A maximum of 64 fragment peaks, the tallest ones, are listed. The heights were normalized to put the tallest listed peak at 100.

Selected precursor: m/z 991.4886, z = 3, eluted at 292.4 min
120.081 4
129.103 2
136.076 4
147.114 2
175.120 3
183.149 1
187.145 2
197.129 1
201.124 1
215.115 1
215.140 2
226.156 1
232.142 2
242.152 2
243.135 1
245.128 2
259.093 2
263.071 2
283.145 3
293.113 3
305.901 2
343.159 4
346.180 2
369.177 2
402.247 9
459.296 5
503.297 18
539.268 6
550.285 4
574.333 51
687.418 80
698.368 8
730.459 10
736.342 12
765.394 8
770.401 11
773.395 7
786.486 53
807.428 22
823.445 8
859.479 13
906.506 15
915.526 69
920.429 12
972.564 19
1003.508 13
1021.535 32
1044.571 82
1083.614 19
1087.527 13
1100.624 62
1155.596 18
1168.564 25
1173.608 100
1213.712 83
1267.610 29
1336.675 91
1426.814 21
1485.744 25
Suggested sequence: KPFTLGYVDM[+15.9949]YGTFYEEEVIATGLGR - 0.99
Modifications: oxidation on M10; Molecular formula: C137H202N30O42S; Calculated monoisotopic mass: 2971.4314 Da; Precursor error: +4.2 ppm; Intensity explained: 62%; Bonds covered: 15 of 25; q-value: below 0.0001; Source protein: Proteasome subunit beta (BN1205_080090, V4YZ75); Residues: 158-183; Protein's organism: Toxoplasma gondii; Measured neutral mass: 2971.444 Da
Fragment ions: 120.081 -> immonium F | 136.076 -> immonium Y | 175.120 -> y1 | 187.145 -> internal TL-CO | 197.129 -> internal TL-H2O | 215.115 -> y2-NH3 | 215.140 -> internal TL | 226.156 -> b2 | 232.142 -> y2 | 245.128 -> internal PF | 259.093 -> internal EE | 263.071 -> internal DM[+15.9949] | 293.113 -> internal YE | 346.180 -> internal PFT | 402.247 -> y4 | 503.297 -> y5 | 574.333 -> y6 | 687.418 -> y7 | 736.342 -> b13-H2O(2+) | 786.486 -> y8 | 906.506 -> b8 | 915.526 -> y9 | 1021.535 -> b9 | 1044.571 -> y10 | 1155.596 -> y11-H2O | 1168.564 -> b10 | 1173.608 -> y11 | 1336.675 -> y12

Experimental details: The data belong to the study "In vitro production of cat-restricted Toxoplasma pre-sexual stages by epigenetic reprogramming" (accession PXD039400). Organisms in this study: Homo sapiens and Toxoplasma gondii RH. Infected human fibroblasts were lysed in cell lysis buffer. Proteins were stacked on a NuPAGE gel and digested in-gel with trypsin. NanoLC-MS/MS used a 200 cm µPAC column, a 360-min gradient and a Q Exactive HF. The enzyme used for digestion was trypsin. Acquisition was done on Q Exactive HF.